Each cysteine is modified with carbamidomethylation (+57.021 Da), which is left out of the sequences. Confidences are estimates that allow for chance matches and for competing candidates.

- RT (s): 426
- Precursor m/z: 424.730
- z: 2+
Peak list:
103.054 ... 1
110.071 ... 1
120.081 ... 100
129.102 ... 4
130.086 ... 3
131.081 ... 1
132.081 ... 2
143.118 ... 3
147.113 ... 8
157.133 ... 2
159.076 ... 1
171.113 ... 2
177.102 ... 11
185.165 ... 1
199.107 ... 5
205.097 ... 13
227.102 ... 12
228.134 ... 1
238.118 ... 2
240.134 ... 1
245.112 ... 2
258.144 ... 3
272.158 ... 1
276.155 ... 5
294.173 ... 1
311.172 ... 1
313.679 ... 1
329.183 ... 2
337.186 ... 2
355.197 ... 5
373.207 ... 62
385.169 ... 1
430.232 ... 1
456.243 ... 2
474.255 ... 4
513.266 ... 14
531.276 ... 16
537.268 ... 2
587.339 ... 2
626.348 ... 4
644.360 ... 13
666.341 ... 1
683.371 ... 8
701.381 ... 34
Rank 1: FGLGTPEK
Certainty: 0.99
Formula: C39H61N9O12
Bonds covered: 7 of 7
Precursor neutral mass: 847.445 Da
Residues whose order the peaks leave open: none
Fragment assignments: 120.081 [F immonium], 129.102 [y1-H2O+], 130.086 [y1-NH3+], 131.081 [int GT-CO], 143.118 [int GL-CO], 147.113 [y1+], 159.076 [int GT], 171.113 [int GL], 177.102 [a2+], 199.107 [int TP], 205.097 [b2+], 227.102 [int PE], 228.134 [int GLG], 258.144 [y2-H2O+], 272.158 [int LGT], 276.155 [y2+], 313.679 [y6-H2O++], 329.183 [int GLGT], 355.197 [y3-H2O+], 373.207 [y3+], 385.169 [int GTPE], 456.243 [y4-H2O+], 474.255 [y4+], 513.266 [y5-H2O+], 531.276 [y5+], 626.348 [y6-H2O+], 644.360 [y6+], 683.371 [y7-H2O+], 701.381 [y7+]

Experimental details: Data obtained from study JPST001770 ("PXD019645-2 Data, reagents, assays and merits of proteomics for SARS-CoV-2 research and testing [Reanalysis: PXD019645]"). Digestion enzyme: trypsin. The instrument was Orbitrap Fusion Lumos.